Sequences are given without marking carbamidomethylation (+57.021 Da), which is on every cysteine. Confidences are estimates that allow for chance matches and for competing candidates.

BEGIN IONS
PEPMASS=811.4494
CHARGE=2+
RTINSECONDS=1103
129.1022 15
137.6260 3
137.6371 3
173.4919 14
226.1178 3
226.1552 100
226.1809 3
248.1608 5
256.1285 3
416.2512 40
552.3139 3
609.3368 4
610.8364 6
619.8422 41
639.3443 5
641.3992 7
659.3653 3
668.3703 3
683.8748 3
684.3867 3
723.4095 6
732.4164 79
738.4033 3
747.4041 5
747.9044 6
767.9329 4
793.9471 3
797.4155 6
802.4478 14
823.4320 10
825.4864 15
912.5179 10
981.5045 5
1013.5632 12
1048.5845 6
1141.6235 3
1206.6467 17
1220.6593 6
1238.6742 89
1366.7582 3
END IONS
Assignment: SAPKPQTSPSPKPATK (99%)
Monoisotopic mass: 1620.8835 Da; Share of listed intensity explained: 89%; Bond coverage: 12 of 15; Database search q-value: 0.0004; From protein: Adenylyl cyclase-associated protein 1 (Cap1, P40124); Organism: Mus musculus; Cleavage: one end was not made by the enzyme; Residues the ladder does not order: P9-S10, P11-K12, P13-A14
Fragment assignments:
226.1552: int. PK
1238.6742: y12
732.4164: y14^2+
619.8422: y12^2+
416.2512: y4
1206.6467: b12
129.1022: y1-H2O
825.4864: y8
802.4478: precursor-H2O^2+
1013.5632: y10
912.5179: y9
641.3992: y6
610.8364: y12-H2O^2+
723.4095: y14-H2O^2+
1220.6593: y12-H2O
797.4155: b8
639.3443: int. PKPQTS
248.1608: y2
981.5045: b10
767.9329: y15^2+
609.3368: b6
552.3139: int. PKPQT
738.4033: b15^2+
1366.7582: y13
226.1178: int. PQ
256.1285: b3
1141.6235: y11

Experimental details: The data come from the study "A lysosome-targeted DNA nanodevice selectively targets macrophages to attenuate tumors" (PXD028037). Organism(s): Mus musculus. The peptides come from proteins digested with trypsin. Recorded with HCD fragmentation (instrument: Orbitrap Fusion Lumos).